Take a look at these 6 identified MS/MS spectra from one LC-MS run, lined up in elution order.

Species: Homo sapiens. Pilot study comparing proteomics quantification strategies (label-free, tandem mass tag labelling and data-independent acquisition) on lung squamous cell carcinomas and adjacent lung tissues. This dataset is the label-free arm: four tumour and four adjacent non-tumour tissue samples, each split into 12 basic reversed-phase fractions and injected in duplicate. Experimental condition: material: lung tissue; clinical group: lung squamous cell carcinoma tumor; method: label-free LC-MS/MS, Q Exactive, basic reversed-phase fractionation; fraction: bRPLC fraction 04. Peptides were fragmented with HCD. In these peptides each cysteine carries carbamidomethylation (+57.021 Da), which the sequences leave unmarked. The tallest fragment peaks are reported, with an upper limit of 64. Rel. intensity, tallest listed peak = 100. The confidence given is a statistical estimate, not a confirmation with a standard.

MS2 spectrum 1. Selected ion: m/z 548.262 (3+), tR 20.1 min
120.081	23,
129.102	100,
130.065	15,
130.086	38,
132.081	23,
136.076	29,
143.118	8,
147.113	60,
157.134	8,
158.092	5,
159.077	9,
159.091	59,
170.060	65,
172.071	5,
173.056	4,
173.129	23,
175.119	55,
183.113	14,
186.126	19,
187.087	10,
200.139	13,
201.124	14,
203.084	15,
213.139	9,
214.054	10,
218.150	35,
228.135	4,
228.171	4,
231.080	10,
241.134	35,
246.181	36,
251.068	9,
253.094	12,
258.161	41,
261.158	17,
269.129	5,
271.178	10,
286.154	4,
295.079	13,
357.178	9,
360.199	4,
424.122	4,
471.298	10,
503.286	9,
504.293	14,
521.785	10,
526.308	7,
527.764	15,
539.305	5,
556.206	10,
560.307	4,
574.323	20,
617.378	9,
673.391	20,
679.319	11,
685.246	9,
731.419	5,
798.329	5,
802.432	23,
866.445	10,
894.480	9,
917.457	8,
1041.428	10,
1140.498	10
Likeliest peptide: WVSTDHDEIENVAK
Chance of being right: 99%
Fragment assignments:
y1-H2O: 129.102
y1-NH3: 130.086
y1: 147.113
immonium W: 159.091
y2-H2O: 200.139
y2-NH3: 201.124
y2: 218.150
a2: 258.161
b2: 286.154
int IEN: 357.178
y9^2: 527.764
y5: 560.307
y6: 673.391
y12^2: 679.319
y7: 802.432
y8: 917.457

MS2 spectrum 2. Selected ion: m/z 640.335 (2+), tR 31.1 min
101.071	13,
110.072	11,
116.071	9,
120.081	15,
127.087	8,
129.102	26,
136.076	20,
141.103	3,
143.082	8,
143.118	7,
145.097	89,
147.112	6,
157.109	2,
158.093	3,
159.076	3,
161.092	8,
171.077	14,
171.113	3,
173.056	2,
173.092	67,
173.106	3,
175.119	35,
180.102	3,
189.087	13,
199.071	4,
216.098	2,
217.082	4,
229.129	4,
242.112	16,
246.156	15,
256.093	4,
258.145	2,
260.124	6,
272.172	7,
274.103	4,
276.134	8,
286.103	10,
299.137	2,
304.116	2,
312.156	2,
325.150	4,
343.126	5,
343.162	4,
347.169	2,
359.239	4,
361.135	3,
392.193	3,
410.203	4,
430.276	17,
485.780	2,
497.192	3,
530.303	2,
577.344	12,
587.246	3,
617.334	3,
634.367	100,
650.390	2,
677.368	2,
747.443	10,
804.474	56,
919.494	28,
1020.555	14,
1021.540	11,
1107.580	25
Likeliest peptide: TASTDGIGFAIAR
Chance of being right: 99%
Fragment assignments:
immonium F: 120.081
int GI-CO: 143.118
a2: 145.097
y1-H2O: 157.109
y1-NH3: 158.093
int AS: 159.076
int ST-CO: 161.092
int ST-H2O: 171.077
int GI: 171.113
int DG: 173.056
b2: 173.092
y1: 175.119
int ST: 189.087
int TD-H2O: 199.071
int TD: 217.082
y2-NH3: 229.129
b3-H2O: 242.112
y2: 246.156
int TDG-H2O: 256.093
b3: 260.124
int TDG: 274.103
int GFA: 276.134
int STD-H2O: 286.103
int STD: 304.116
b4-H2O: 343.162
y3: 359.239
int STDG: 361.135
y4: 430.276
y5: 577.344
y6-NH3: 617.334
y6: 634.367
y7: 747.443
y8: 804.474
y9: 919.494
y10: 1020.555
y11: 1107.580

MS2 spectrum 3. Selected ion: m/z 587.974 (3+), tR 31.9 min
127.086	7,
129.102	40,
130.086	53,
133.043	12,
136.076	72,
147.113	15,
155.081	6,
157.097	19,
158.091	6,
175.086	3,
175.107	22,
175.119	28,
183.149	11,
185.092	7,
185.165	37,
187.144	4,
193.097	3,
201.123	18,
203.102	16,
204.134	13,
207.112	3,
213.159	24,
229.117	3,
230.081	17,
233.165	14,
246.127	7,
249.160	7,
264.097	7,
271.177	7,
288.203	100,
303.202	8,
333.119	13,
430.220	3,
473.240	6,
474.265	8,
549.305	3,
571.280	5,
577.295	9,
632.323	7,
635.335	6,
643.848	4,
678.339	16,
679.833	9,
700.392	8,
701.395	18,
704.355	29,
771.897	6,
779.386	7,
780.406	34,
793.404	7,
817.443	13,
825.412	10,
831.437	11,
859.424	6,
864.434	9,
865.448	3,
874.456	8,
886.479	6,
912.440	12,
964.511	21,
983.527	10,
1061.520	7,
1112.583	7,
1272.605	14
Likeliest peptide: TTCLRFPGQLNADLR
Chance of being right: 99%
Fragment assignments:
immonium C(cam): 133.043
y1-NH3: 158.091
a2: 175.107
y1: 175.119
b2-H2O: 185.092
b2: 203.102
y2-NH3: 271.177
y2: 288.203
int CLR: 430.220
y4: 474.265
y5-NH3: 571.280
int CLRF: 577.295
b5: 632.323
y11-NH3^2: 635.335
y11^2: 643.848
y12^2: 700.392
y6: 701.395
y13-NH3^2: 771.897
b6: 779.386
y13^2: 780.406
y8: 886.479
y9: 983.527
b9: 1061.520
y10-H2O: 1112.583

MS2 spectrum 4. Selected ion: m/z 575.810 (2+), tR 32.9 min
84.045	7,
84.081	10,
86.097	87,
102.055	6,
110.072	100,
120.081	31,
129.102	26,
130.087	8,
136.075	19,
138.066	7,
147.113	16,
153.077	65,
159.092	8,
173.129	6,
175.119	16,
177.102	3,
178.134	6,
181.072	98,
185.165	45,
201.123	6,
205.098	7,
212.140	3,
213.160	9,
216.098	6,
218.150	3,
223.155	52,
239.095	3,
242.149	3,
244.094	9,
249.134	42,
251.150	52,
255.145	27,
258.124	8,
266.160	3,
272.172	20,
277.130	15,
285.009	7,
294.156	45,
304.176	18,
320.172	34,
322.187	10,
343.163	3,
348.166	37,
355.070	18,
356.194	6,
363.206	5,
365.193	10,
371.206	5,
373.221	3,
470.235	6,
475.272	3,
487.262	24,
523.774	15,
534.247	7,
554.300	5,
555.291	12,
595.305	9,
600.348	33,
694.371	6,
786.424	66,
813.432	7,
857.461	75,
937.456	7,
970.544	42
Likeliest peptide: (+43.01)-HLAWINTPR
Chance of being right: 99%
Fragment assignments:
immonium L/I: 86.097
immonium H: 110.072
a1: 153.077
immonium W: 159.092
y1: 175.119
b1: 181.072
int NT: 216.098
y2-NH3: 255.145
int AW: 258.124
a2: 266.160
y2: 272.172
b2: 294.156
y3-NH3: 356.194
b3: 365.193
int LAW: 371.206
y3: 373.221
y4-NH3: 470.235
y4: 487.262
y5: 600.348
y6: 786.424
y7: 857.461
y8: 970.544

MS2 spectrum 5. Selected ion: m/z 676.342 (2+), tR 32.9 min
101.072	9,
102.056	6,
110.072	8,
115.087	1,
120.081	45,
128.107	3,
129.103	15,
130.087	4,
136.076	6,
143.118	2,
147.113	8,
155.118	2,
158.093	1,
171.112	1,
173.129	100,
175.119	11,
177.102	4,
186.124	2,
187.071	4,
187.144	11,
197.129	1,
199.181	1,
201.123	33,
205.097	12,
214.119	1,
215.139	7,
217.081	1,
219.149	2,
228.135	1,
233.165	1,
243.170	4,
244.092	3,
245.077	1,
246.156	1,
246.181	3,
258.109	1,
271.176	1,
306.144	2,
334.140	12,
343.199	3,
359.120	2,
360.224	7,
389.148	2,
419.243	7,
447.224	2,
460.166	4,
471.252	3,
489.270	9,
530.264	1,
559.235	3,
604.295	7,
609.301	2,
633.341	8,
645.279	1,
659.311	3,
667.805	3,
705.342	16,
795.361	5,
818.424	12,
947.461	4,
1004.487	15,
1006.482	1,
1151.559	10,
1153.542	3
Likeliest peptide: TVFGELTDENVK
Chance of being right: 99%
Fragment assignments:
immonium E: 102.056
immonium F: 120.081
y1-H2O: 129.103
y1-NH3: 130.087
y1: 147.113
a2: 173.129
int FG-CO: 177.102
int NV-CO: 186.124
int GE: 187.071
int LT-CO: 187.144
int LT-H2O: 197.129
b2: 201.123
int FG: 205.097
int NV: 214.119
int LT: 215.139
int TD: 217.081
int EN: 244.092
int DE: 245.077
y2: 246.181
int FGE: 334.140
y3-NH3: 343.199
int DEN: 359.120
y3: 360.224
int FGEL: 447.224
int TDEN: 460.166
y4-H2O: 471.252
y4: 489.270
y5: 604.295
y6: 705.342
y7: 818.424
y8: 947.461
y9: 1004.487
y10: 1151.559

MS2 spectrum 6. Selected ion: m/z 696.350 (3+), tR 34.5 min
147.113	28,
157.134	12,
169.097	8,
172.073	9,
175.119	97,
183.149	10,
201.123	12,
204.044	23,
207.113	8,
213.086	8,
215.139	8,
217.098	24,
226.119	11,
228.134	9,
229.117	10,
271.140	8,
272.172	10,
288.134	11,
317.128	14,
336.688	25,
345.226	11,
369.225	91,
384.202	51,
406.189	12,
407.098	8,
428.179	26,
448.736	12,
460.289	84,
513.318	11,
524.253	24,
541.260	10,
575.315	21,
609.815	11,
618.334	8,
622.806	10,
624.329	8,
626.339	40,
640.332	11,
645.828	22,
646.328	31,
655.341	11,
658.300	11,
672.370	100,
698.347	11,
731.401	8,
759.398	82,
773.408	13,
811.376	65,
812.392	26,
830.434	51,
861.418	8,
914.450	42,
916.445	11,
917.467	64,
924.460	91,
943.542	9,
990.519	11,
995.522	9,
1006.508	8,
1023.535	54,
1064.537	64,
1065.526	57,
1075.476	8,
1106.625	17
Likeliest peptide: VFHPSQDLVFSASPDATIR
Chance of being right: 90%
Fragment assignments:
y1: 175.119
int DL-CO: 201.123
int PD: 213.086
int TI: 215.139
int DL: 229.117
y6^2: 336.688
b3: 384.202
b7^2: 406.189
int PSQD: 428.179
y4: 460.289
y10-NH3^2: 524.253
int PSQDL: 541.260
y5: 575.315
int PSQDLV: 640.332
y6-NH3: 655.341
y6: 672.370
y7: 759.398
b7: 811.376
y8: 830.434
y9: 917.467
b8: 924.460
b9-NH3: 1006.508
b9: 1023.535
y10: 1064.537